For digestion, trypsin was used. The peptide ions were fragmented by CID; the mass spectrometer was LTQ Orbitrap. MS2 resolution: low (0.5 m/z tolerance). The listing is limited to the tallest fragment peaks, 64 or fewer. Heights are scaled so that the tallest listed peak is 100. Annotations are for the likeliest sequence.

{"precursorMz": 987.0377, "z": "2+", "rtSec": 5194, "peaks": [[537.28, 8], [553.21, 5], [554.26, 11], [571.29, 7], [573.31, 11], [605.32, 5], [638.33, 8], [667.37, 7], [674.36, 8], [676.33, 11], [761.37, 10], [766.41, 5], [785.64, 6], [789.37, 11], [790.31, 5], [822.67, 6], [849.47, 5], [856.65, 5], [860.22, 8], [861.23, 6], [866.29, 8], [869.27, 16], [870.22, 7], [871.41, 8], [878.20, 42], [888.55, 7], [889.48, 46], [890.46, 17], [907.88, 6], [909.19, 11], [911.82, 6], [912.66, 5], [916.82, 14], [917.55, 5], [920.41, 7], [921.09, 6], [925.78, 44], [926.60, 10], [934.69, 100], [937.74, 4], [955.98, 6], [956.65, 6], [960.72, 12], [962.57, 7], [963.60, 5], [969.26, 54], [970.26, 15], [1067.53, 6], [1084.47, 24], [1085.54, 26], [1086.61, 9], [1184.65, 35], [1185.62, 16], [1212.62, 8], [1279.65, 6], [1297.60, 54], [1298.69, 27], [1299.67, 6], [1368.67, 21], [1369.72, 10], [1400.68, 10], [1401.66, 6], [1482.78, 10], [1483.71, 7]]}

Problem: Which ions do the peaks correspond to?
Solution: y6 605.32, y7 +A 676.33, y8 +I 789.37, y9 +V 888.55, y11 +PV 1084.47, y12 +K 1212.62, y14 +TS 1400.68, y19++ 909.19, b7 573.31, b8 +T 674.36, b9 +S 761.37, b10 +K 889.48, b12 +PV 1085.54, b13 +V 1184.65, b14 +I 1297.60, b15 +A 1368.67, b16 +N 1482.78, b19++ +SGQ 878.20, b20++ +L 934.69, b14-H2O 1279.65, y8 M+1 790.31, b10 M+1 890.46, b12 M+1 1086.61, b13 M+1 1185.62, b14 M+1 1298.69, b15 M+1 1369.72, y14 M+1 1401.66, b16 M+1 1483.71

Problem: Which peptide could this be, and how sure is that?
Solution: VGSGSGKTSKPVVIANSGQLS (99%)

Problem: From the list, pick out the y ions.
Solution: y6, y7, y8, y9, y11, y12, y14 and y19.